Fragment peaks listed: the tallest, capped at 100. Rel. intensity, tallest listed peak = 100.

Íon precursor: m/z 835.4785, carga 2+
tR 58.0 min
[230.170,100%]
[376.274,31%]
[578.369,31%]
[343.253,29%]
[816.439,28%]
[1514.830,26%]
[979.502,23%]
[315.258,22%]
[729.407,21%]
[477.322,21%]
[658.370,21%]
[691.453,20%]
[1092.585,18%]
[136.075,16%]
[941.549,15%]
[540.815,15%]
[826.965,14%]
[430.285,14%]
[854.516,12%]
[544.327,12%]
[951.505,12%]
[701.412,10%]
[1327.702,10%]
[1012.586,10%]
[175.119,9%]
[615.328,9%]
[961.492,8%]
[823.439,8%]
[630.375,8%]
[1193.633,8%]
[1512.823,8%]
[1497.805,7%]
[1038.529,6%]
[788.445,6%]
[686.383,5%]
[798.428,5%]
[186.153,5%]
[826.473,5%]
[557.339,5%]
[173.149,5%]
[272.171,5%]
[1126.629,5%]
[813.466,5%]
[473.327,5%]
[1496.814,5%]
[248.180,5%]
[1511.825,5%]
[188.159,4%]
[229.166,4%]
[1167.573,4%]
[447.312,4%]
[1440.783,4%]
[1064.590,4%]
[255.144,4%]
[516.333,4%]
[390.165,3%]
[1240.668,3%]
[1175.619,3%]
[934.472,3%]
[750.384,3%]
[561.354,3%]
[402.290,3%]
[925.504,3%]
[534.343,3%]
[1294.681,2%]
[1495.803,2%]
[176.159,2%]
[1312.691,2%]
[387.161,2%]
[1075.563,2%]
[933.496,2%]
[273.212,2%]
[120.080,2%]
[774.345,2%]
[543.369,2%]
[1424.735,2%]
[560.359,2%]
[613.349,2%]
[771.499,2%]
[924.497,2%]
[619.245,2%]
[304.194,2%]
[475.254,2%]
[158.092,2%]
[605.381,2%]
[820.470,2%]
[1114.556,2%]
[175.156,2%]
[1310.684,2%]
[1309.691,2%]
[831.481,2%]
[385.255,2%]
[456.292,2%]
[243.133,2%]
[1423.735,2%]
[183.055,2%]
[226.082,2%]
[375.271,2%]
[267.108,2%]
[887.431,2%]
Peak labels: imm Y 136.075, cleaved tag 230.170, a1 315.258, b1 343.253, y1 376.274, internal SNNA 387.161, a2 402.290, b2 430.285, y2 477.322, a3 516.333, b3 544.327, y3-H2O 560.359, y3 578.369, a4 630.375, b4 658.370, y4 691.453, a5 701.412, b5 729.407, a6 788.445, b6-H2O 798.428, b6 816.439, prec-H2O++ 826.473, prec-NH3++ 826.965, y5 854.516, y6 941.549, a7 951.505, b7-H2O 961.492, b7 979.502, y7 1012.586, a8 1064.590, b8-NH3 1075.563, b8 1092.585, y8 1126.629, b9-H2O 1175.619, b9 1193.633, y9 1240.668, b10 1294.681, y10-H2O 1309.691, y10-NH3 1310.684, y10 1327.702
What it could be:
  [TMT6plex]-LSNNASYLTTK[TMT6plex] (almost certain)
Formula: C68[13C]8H126N16[15N]2O23; Theoretical neutral mass: 1668.9452 Da; Matched intensity: 70%; Backbone bonds with an ion: 10 of 10; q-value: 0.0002; Protein: Small ribosomal subunit protein uS15m (bonsai, Q8WTC1); Taxon: Drosophila melanogaster; Precursor neutral mass: 1668.942 Da; Stretches of unproven order: none

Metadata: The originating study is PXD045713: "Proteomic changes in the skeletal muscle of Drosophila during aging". The sample analysed here came from Drosophila melanogaster. Sample details: run type: fraction series; strain: w1118; material: thorax (skeletal muscle), male; mixed conditions: age 1 week and 8 weeks; fraction: 2. Proteins were proteolysed with trypsin. Measured on Orbitrap Fusion (HCD).